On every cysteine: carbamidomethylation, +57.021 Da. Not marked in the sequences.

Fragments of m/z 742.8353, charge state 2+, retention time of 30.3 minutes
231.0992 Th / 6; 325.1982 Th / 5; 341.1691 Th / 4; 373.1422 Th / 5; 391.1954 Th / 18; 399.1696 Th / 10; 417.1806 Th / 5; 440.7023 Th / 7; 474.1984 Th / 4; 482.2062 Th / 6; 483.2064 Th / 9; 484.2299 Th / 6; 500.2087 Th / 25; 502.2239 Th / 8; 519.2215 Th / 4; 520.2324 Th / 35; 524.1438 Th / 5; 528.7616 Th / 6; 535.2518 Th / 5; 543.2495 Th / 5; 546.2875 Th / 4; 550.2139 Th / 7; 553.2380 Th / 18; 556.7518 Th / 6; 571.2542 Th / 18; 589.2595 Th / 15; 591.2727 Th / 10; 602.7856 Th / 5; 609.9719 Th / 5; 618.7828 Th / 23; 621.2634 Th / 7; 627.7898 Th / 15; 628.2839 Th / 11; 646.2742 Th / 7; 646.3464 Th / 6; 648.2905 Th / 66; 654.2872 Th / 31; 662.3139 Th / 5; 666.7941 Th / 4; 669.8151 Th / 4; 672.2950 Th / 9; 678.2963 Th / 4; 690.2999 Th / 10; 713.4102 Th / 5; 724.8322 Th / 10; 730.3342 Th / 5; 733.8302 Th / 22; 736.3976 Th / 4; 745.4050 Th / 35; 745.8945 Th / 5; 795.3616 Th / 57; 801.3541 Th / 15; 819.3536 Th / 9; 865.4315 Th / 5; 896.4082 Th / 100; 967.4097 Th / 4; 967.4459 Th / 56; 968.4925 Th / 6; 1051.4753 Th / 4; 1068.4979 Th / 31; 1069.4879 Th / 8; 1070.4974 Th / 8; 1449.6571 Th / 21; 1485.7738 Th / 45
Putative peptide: ETWTATFGAESER
How sure: 0.99
Chemical formula: C64H93N17O24
Cleavages seen: 9 of 12
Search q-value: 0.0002
Protein: Vitamin B12 receptor (CCNA_01826, A0A0H3C7I0)
Protein positions: 337-349
Measured neutral mass: 1483.656 Da
Order taken from the database: E1-T2, S11-R13
Ions assigned: 896.4082 = y8, 648.2905 = y6, 795.3616 = y7, 967.4459 = y9, 520.2324 = y4, 1068.4979 = y10, 500.2087 = b4-H2O, 618.7828 = y11-H2O(2+), 733.8302 = parent-H2O(2+), 391.1954 = y3, 571.2542 = b5-H2O, 627.7898 = y11(2+), 589.2595 = b5, 399.1696 = b3-H2O, 690.2999 = b6, 591.2727 = y5, 819.3536 = b7-H2O, 672.2950 = b6-H2O, 502.2239 = y4-H2O, 231.0992 = b2, 484.2299 = y9(2+), 417.1806 = b3, 662.3139 = a6, 1051.4753 = y10-NH3

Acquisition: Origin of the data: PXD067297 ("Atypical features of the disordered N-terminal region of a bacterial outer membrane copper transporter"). The material is from Caulobacter vibrioides NA1000. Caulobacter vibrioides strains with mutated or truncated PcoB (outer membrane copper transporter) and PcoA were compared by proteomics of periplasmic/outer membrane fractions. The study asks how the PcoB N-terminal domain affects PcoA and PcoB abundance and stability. Recorded for this sample: strain: NA1000; medium: PYE. The digestion used trypsin. Instrument | timsTOF Pro.